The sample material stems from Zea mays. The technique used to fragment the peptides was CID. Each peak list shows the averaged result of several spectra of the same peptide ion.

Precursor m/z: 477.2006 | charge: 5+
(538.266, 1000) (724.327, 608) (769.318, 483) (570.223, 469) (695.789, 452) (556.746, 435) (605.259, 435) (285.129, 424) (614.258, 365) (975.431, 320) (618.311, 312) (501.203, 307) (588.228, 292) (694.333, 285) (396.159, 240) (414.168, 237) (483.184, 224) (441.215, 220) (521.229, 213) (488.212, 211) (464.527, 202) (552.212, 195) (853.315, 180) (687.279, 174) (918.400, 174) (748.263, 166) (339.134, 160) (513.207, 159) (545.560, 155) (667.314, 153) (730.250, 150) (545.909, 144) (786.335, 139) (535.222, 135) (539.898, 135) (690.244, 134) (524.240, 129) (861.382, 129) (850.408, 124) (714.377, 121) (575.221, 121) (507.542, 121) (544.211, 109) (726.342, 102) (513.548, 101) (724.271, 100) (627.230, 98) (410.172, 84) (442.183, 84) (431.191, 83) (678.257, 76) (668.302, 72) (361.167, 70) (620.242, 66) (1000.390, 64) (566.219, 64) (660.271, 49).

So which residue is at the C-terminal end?
Arginine (R)

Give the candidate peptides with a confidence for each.
1. HFESSC[Carbamidomethyl]PFYDHGGHGEPHER - 99%

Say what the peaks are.
mz,ion
441.215,y3
538.266,y4
667.314,y5
724.327,y6
861.382,y7
431.191,y7++
918.400,y8
975.431,y9
488.212,y9++
556.746,y10++
614.258,y11++
695.789,y12++
769.318,y13++
513.207,y13+++
545.560,y14+++
285.129,b2
414.168,b3
501.203,b4
588.228,b5
748.263,b6
521.229,y4-NH3
605.259,y11-H2O++
687.279,y12-NH3++
396.159,b3-H2O
483.184,b4-H2O
570.223,b5-H2O
730.250,b6-H2O
660.271,PFYDH internal
513.548,y13+++ isotope

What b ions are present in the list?
b2, b3, b4, b5 and b6.

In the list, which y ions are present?
y3, y4, y5, y6, y7, y8, y9, y10, y11, y12, y13 and y14.

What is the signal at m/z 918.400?
The ion observed at m/z 918.400 is y8. It represents the last 8 residues (GHGEPHER), charge 1+.